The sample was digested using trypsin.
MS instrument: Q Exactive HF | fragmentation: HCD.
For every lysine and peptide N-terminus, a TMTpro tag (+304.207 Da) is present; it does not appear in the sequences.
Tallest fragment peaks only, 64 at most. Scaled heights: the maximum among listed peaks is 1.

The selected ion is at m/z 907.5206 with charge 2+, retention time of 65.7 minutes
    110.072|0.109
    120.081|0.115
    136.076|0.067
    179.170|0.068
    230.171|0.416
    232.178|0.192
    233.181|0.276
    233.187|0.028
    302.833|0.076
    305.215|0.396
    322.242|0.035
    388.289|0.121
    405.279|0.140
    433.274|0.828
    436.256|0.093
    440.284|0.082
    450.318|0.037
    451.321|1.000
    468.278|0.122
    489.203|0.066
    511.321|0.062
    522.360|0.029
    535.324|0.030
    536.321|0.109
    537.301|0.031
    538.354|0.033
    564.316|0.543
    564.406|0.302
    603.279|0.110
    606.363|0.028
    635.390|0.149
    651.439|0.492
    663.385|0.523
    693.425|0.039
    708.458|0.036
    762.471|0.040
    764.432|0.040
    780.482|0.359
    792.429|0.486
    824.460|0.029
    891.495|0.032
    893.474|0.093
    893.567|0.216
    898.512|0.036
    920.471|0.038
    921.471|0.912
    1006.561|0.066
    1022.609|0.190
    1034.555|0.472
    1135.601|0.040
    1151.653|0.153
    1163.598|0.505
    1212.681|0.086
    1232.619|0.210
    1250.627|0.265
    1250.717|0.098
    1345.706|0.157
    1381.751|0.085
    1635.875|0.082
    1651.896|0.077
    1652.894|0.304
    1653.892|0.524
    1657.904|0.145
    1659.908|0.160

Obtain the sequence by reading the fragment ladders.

Given a precursor m/z of 907.5206 and a charge of 2+, the neutral mass equals 1813.027 Da.

Start at 19.018 (water plus a proton) and follow the y series from the C-terminus:
y1 451.321: +432.303 = K(+304.21)
y2 564.406: +113.085 = L/I
y3 651.439: +87.033 = S
y4 780.482: +129.043 = E
y5 893.567: +113.085 = L/I
y6 1022.609: +129.042 = E
y7 1151.653: +129.044 = E
y8 1250.717: +99.064 = V
y9 1381.751: +131.034 = M
Gap from the last y ion to MH+: 432.28 = Q with the terminal +304.21

b-ion series, N-terminus onward, starting at 1.007 (a proton):
b1 433.274: +432.267 = Q with the terminal +304.21
b2 564.316: +131.042 = M
b3 663.385: +99.069 = V
b4 792.429: +129.044 = E
b5 921.471: +129.042 = E
b6 1034.555: +113.084 = L/I
b7 1163.598: +129.043 = E
b8 1250.627: +87.029 = S
Between the last b ion and the whole peptide (MH+ - H2O): 545.40 = a gap that fits K(+304.21) + L/I (order open)

The matching sequence is QMVEEIESLK, which has a calculated mass of 1813.015 Da. The mass differences alone cannot distinguish L from I.

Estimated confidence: almost certain, 99%
Interpreted peaks:
m/z 451.321: y1+
m/z 564.406: y2+
m/z 651.439: y3+
m/z 780.482: y4+
m/z 893.567: y5+
m/z 1022.609: y6+
m/z 1151.653: y7+
m/z 1250.717: y8+
m/z 1381.751: y9+
m/z 433.274: b1+
m/z 564.316: b2+
m/z 663.385: b3+
m/z 792.429: b4+
m/z 921.471: b5+
m/z 1034.555: b6+
m/z 1163.598: b7+
m/z 1250.627: b8+
m/z 762.471: y4-H2O+
m/z 1232.619: b8-H2O+
m/z 1345.706: b9-H2O+
m/z 405.279: a1+
m/z 536.321: a2+
m/z 635.390: a3+
m/z 764.432: a4+
m/z 893.474: a5+
m/z 1006.561: a6+
m/z 1135.601: a7+
m/z 898.512: prec-H2O++
m/z 489.203: int. MVEE
m/z 305.215: intact tag